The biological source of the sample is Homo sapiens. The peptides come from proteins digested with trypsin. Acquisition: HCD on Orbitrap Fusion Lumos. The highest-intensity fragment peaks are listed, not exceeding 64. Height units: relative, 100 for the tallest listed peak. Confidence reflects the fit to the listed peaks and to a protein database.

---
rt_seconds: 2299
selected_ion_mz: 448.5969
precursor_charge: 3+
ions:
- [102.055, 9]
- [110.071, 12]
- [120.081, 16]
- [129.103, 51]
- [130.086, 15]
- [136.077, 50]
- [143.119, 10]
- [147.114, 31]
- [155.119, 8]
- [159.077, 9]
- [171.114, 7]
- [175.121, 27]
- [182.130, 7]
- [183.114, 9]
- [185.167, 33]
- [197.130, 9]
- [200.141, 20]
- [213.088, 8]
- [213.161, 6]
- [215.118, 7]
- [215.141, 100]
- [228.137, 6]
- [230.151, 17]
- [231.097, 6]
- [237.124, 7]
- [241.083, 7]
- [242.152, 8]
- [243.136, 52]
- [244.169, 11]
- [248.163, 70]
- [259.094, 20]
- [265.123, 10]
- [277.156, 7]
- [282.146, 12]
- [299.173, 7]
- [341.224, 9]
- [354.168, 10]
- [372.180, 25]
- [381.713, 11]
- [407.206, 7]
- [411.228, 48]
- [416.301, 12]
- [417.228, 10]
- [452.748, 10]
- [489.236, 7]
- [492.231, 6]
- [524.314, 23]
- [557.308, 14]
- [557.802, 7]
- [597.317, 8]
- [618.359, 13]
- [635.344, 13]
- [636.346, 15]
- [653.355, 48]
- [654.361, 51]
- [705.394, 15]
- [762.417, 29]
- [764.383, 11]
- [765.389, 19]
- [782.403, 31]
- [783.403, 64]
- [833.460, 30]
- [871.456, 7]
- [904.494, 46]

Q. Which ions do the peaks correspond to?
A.
175.121: y1 +R
416.301: y3 +LK
618.359: y5 +SN[Deamidated]
705.394: y6 +S
762.417: y7 +G
381.713: y7^2+
833.460: y8 +A
417.228: y8^2+
904.494: y9 +A
452.748: y9^2+
213.161: b2 +VI
341.224: b3 +Q
200.141: y3-17^2+
557.308: y11-18^2+
557.802: y11-17^2+
185.167: a2
242.152: internal VAA
299.173: internal QVA

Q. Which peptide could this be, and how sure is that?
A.
1. VIQVAAGSSN[Deamidated]LKR (98%)